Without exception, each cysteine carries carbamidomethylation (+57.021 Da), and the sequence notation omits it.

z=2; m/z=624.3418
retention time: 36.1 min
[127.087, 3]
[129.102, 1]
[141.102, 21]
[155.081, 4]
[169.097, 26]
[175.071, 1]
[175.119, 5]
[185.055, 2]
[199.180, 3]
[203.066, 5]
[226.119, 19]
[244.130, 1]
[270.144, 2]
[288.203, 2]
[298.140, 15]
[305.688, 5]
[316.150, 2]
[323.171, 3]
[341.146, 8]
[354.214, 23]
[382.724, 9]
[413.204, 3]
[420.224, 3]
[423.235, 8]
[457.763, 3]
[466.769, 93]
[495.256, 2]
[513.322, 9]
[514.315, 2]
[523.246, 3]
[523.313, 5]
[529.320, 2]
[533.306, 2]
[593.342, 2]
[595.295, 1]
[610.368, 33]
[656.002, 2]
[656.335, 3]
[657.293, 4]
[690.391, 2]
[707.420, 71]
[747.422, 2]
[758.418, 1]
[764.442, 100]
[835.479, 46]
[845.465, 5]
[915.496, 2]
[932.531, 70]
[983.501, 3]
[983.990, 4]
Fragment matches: int. GP-CO (127.087) | int. PA-CO (141.102) | int. GP (155.081) | int. PA (169.097) | a2 (175.071) | y1 (175.119) | b2-H2O (185.055) | b2 (203.066) | int. PQ (226.119) | y2 (288.203) | b3-H2O (298.140) | b3 (316.150) | int. PPQ (323.171) | y6++ (354.214) | y7++ (382.724) | b4 (413.204) | int. PPPQ (420.224) | y9++ (466.769) | b6-H2O (523.246) | y10++ (523.313) | int. PPPQI (533.306) | y5-NH3 (593.342) | y5 (610.368) | y6-NH3 (690.391) | y6 (707.420) | y7-NH3 (747.422) | y7 (764.442) | y8 (835.479) | y9 (932.531)
Potential peptides:
#1 DSLPAGPPPQIR (prob. 99%)
Mods: none | Formula: C55H90N16O17 | Explained intensity: 89% | Taxon: Homo sapiens | Measured neutral mass: 1246.669 Da

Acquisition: The sample is from Homo sapiens. Ions fragmented via HCD.